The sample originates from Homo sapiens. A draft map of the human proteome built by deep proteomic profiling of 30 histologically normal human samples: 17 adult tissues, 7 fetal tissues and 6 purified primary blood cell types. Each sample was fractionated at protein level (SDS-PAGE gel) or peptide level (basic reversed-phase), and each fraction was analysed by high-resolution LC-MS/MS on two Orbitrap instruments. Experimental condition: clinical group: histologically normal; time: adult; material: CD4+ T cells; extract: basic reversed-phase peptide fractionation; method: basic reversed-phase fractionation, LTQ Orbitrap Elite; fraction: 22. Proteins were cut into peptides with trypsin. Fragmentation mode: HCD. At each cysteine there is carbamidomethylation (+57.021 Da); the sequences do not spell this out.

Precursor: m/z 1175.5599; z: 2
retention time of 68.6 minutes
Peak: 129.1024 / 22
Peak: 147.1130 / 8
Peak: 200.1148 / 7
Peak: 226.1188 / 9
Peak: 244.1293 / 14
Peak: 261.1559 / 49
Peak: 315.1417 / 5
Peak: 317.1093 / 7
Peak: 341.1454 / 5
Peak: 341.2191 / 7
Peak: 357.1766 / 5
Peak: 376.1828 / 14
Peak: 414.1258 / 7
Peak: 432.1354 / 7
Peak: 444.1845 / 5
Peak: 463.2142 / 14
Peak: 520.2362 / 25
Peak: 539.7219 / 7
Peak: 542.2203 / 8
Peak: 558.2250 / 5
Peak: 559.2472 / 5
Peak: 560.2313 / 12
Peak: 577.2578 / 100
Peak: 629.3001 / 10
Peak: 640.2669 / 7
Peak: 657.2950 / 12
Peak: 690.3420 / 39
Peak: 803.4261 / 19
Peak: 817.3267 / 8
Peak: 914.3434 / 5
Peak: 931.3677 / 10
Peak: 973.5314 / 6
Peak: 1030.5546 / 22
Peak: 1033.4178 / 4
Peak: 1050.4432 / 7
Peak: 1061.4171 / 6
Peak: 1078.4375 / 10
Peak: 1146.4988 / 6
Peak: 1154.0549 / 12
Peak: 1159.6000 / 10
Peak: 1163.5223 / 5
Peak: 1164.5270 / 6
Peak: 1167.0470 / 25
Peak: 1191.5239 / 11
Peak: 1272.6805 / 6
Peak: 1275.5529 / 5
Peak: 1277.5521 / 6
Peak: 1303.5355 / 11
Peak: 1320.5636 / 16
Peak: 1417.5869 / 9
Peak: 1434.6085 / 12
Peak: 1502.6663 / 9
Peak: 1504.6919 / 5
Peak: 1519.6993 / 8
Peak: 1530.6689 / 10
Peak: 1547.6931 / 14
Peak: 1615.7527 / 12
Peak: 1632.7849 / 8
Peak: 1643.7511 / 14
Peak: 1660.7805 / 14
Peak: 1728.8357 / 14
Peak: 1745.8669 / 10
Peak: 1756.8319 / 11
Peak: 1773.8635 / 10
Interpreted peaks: 147.1130 [y1], 261.1559 [y2], 376.1828 [y3], 463.2142 [y4], 520.2362 [y5], 577.2578 [y6], 690.3420 [y7], 803.4261 [y8], 973.5314 [y10], 1030.5546 [y11], 1159.6000 [y12], 1272.6805 [y13], 200.1148 [b1], 315.1417 [b2], 444.1845 [b3], 558.2250 [b4], 657.2950 [b5], 817.3267 [b6], 931.3677 [b7], 1078.4375 [b8], 1191.5239 [b9], 1320.5636 [b10], 1434.6085 [b12], 1547.6931 [b13], 1660.7805 [b14], 1773.8635 [b15], 129.1024 [y1-H2O], 244.1293 [y2-NH3], 559.2472 [y6-H2O], 560.2313 [y6-NH3], 640.2669 [b5-NH3], 914.3434 [b7-NH3], 1061.4171 [b8-NH3], 1303.5355 [b10-NH3], 1417.5869 [b12-NH3], 1530.6689 [b13-NH3], 1643.7511 [b14-NH3], 1756.8319 [b15-NH3], 629.3001 [a5], 1050.4432 [a8], 1163.5223 [a9], 1519.6993 [a13], 1632.7849 [a14], 1745.8669 [a15], 1167.0470 [prec-NH3^2], 317.1093 [SDN internal], 341.2191 [GGLL internal], 357.1766 [LEGG internal], 1164.5270 [a9 M+1]
Candidates:
* [Carbamyl]-RDENVCNFLEGGLLIGGSDNK, probability 99%
Modifications: carbamylation on the N-terminus | Theoretical neutral mass: 2349.1019 Da | Precursor mass error: +1.4 ppm | Cleavages seen: 20 of 20 | Source protein: AP-3 complex subunit sigma-1 (AP3S1, Q92572) | Protein's organism: Homo sapiens | Precursor neutral mass: 2349.105 Da | Residues the ladder does not order: none